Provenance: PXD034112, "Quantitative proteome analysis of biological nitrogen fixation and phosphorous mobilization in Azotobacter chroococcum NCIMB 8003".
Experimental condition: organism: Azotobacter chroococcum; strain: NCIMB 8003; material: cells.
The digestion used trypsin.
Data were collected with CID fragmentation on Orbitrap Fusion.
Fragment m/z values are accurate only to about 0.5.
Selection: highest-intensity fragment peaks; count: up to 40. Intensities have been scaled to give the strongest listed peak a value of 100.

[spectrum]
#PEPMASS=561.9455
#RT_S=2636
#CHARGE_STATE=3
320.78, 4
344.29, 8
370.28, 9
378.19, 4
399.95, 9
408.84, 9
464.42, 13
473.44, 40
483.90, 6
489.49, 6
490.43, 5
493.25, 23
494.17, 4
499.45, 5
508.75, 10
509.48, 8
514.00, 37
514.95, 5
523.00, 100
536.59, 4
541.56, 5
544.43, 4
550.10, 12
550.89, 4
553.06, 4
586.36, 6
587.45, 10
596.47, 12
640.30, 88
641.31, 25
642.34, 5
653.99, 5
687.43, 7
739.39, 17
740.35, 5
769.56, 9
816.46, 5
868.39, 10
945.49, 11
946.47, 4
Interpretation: SRTQLTEEVFDC[Carbamidomethyl]AK, confident, 99%
Modified residues: carbamidomethylation on C12 | Elemental formula: C70H114N20O26S | Calculated monoisotopic mass: 1682.7934 Da | Matched intensity: 88% | Bond coverage: 8 of 13 | Observed mass: 1682.815 Da | Order not shown by the fragments: S1-L5, C12-A13
Peak annotations: y5^2 (320.78), b6^2 (344.29), y6^2 (370.28), y3 (378.19), b7-H2O^2 (399.95), b7^2 (408.84), b8-H2O^2 (464.42), b8^2 (473.44), y4 (493.25), y4 isotope (494.17), y8^2 (499.45), b9-H2O^2 (514.00), b9^2 (523.00), y9^2 (550.10), b5 (586.36), b10-H2O^2 (587.45), b10^2 (596.47), y5 (640.30), y5 isotope (641.31), b11^2 (653.99), b6 (687.43), y6 (739.39), y6 isotope (740.35), b13^2 (769.56), b7 (816.46), y7 (868.39), b8 (945.49), b8 isotope (946.47)